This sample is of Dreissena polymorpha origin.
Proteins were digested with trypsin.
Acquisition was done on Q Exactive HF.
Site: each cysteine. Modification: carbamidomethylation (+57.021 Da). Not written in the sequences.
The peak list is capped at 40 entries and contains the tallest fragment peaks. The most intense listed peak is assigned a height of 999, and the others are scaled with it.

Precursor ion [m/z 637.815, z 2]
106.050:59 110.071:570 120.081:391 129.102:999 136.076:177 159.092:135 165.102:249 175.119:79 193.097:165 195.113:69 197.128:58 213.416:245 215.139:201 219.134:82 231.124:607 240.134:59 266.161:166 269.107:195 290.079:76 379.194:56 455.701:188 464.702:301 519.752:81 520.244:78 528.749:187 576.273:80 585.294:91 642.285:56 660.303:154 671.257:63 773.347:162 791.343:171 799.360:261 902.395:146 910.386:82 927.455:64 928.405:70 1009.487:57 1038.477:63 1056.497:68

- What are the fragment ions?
  immonium H: 110.071
b6: 799.360
b8++: 528.749
b2: 266.161
b9++: 585.294
y2: 219.134
b8-H2O++: 519.752
b8-NH3++: 520.244
b8: 1056.497
b7: 927.455
b8-H2O: 1038.477
y1: 106.050
b3-H2O: 379.194

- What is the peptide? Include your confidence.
  KHMLCEKEIS
Confidence: almost certain, 99%

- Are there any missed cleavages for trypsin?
  Number missed: 2, directly after K1 and K7.

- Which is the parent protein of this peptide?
  C-type lectin domain-containing protein (DPMN_120868, A0A9D4GPR0), residues 209 to 218.

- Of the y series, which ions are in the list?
  y1 and y2.

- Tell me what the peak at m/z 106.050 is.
  Ion: y1. m/z: 106.050. Corresponds to the last residue (S), charge 1+.